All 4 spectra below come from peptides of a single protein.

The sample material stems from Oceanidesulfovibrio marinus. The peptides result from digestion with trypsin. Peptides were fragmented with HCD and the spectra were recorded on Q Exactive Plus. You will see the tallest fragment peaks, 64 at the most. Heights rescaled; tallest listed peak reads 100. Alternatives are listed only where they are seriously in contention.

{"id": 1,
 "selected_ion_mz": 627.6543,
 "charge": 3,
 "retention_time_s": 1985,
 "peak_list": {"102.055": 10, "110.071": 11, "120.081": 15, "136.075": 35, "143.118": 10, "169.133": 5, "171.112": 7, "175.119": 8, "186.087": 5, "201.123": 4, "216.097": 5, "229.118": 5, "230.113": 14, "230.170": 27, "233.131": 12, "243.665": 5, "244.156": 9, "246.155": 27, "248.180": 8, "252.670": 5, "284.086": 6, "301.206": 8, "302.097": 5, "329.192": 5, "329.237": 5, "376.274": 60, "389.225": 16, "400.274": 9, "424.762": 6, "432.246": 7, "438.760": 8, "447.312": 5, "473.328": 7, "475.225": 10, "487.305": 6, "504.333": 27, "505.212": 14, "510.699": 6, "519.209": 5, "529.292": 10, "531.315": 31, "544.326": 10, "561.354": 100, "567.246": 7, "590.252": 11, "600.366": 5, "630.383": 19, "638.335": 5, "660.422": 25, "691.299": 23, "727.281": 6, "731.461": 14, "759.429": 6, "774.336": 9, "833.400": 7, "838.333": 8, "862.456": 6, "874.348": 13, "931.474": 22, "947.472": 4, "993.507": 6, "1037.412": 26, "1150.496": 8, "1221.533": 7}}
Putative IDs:
#1 NTDVHC[Carbamidomethyl]FYIAVGQK[TMT6plex] | very strong, 99%
Ions assigned: 110.071 Imm-H; 120.081 Imm-F; 136.075 Imm-Y; 143.118 AV-CO internal; 171.112 AV internal; 186.087 GQ internal; 216.097 b2; 230.170 intact tag; 244.156 y2-NH3^2; 252.670 y2^2; 376.274 y1; 487.305 y2-NH3; 504.333 y2; 510.699 b8-NH3^2; 519.209 b8^2; 544.326 y3-NH3; 561.354 y3; 567.246 b5; 660.422 y4; 727.281 b6; 731.461 y5; 874.348 b7; 1037.412 b8; 1150.496 b9; 1221.533 b10

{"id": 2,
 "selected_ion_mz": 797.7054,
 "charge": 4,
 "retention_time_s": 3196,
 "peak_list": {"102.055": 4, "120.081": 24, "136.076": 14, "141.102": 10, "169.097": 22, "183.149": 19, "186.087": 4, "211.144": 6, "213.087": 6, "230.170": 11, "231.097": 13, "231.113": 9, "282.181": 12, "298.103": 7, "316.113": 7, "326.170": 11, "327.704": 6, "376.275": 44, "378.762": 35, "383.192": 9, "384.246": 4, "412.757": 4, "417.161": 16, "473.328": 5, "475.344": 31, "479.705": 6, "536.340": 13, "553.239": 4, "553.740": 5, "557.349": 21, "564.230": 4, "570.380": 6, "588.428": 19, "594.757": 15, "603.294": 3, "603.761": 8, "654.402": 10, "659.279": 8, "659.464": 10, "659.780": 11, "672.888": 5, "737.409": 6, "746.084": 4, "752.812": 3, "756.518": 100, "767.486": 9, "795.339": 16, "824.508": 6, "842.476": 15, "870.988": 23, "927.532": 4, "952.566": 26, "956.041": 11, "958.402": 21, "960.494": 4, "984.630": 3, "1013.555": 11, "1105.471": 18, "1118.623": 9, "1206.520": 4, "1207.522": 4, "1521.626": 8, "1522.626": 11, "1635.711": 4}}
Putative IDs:
#1 [TMT6plex]-VIN[Deamidated]PLGQPIDGLGPIEASDTRPVELK[TMT6plex] | strong, 95%
Ions assigned: 102.055 Imm-E; 230.170 intact tag; 326.170 IN[Deamidated]P internal; 376.275 y1; 383.192 N[Deamidated]PLG internal; 536.340 y7^2; 557.349 b3; 654.402 b4; 672.888 y10^2; 737.409 y11^2; 746.084 y19^3; 767.486 b5; 824.508 b6; 842.476 y13^2; 870.988 y14^2; 927.532 y15^2; 952.566 b7; 956.041 y16^2; 1013.555 y17^2; 1118.623 y19^2

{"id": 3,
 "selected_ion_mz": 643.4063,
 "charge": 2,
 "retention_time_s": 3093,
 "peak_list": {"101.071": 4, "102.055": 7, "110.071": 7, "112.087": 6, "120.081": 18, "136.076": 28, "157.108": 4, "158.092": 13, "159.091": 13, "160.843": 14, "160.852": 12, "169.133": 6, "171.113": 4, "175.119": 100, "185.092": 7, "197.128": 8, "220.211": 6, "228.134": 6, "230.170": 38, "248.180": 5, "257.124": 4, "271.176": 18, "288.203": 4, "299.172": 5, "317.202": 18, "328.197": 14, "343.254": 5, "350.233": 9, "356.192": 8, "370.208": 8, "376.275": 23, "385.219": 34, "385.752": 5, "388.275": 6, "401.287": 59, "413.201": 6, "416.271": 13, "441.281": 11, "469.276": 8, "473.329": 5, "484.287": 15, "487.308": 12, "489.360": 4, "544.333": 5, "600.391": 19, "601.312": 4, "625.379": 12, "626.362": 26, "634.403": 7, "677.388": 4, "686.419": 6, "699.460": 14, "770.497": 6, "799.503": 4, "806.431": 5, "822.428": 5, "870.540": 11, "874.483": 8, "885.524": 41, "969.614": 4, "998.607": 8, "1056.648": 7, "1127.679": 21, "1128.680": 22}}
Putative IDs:
#1 [TMT6plex]-SVALVADILR | very strong, 99%
Ions assigned: 112.087 Imm-R-NH3; 157.108 y1-H2O; 158.092 y1-NH3; 171.113 VA internal; 175.119 y1; 230.170 intact tag; 271.176 y2-NH3; 288.203 y2; 317.202 b1; 388.275 a2; 401.287 y3; 416.271 b2; 487.308 b3; 600.391 b4; 634.403 p-H2O^2; 686.419 y6; 699.460 b5; 770.497 b6; 799.503 y7; 870.540 y8; 885.524 b7; 969.614 y9; 998.607 b8

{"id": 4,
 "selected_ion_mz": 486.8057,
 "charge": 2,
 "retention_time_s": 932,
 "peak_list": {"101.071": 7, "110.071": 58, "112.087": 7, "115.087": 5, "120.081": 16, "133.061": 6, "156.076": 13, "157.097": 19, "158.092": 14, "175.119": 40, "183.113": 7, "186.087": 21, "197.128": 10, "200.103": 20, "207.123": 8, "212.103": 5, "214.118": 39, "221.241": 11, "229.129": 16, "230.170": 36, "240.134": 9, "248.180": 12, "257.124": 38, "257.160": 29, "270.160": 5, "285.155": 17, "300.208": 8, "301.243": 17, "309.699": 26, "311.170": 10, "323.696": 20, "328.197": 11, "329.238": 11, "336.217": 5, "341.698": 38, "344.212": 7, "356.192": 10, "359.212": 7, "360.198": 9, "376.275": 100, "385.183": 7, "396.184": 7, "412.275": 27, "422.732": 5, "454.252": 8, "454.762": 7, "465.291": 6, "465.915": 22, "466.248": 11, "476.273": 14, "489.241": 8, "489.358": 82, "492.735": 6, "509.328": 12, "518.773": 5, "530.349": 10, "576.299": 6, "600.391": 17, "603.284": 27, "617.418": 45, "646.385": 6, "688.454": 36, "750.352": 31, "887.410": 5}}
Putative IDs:
#1 VGGAAQIK[TMT6plex] | very strong, 99%
Ions assigned: 101.071 Imm-Q; 157.097 b2; 186.087 GGA internal; 200.103 GAA internal; 214.118 b3; 230.170 intact tag; 257.124 GGAA internal; 257.160 a4; 285.155 b4; 328.197 a5; 336.217 y4-NH3^2; 356.192 b5; 376.275 y1; 489.358 y2; 600.391 y3-NH3; 617.418 y3; 688.454 y4

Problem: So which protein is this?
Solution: ATP synthase subunit alpha (atpA, A0A6P1ZNI9).

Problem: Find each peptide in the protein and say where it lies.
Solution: VINPLGQPIDGLGPIEASDTRPVELK (107-132), NTDVHCFYIAVGQK (188-201), SVALVADILR (204-213), VGGAAQIK (366-373).

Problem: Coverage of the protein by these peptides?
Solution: 58 of 502 residues covered (12%).